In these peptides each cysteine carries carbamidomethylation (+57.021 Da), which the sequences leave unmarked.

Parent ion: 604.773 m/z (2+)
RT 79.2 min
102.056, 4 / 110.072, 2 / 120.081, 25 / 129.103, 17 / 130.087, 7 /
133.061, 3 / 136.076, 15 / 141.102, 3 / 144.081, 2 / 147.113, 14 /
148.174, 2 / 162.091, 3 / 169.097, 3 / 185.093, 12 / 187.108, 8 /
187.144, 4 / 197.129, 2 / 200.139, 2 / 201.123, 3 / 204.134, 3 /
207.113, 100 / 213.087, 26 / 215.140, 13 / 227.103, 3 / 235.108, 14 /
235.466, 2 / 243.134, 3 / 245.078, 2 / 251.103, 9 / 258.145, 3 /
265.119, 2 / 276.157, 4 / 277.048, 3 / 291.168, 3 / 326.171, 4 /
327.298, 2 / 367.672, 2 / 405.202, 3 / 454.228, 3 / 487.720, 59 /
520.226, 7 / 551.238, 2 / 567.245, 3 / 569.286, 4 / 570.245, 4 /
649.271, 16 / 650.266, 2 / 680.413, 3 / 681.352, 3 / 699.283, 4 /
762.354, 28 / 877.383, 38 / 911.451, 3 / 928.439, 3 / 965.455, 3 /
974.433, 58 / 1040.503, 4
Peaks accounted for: y1+ (147.113), y2+ (276.157), y3+ (405.202), y4+ (520.226), y5+ (649.271), y6+ (762.354), y7+ (877.383), y8+ (974.433), y8++ (487.720), b2+ (235.108), y1-H2O+ (129.103), y1-NH3+ (130.087), y2-H2O+ (258.145), a2+ (207.113), int. PD-CO (185.093), int. PD (213.087), int. IE-CO (215.140), int. IE (243.134), int. ED (245.078), int. PDI (326.171), int. PDIED (570.245), int. PDIEDE (699.283), Imm-E (102.056), Imm-F (120.081)
Sequences that fit:
#1 SFPDIEDEEK, probability 0.99
Modified residues: none; Chemical formula: C52H77N11O22; Calculated monoisotopic mass: 1207.5245 Da; Matched intensity: 80%; Cleavages seen: 8 of 9; Order not fixed by the main ion series: S1-F2

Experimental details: Sample from Homo sapiens. Sample conditions: material: cell line. The proteins were cleaved with trypsin. Peptide fragmentation: HCD.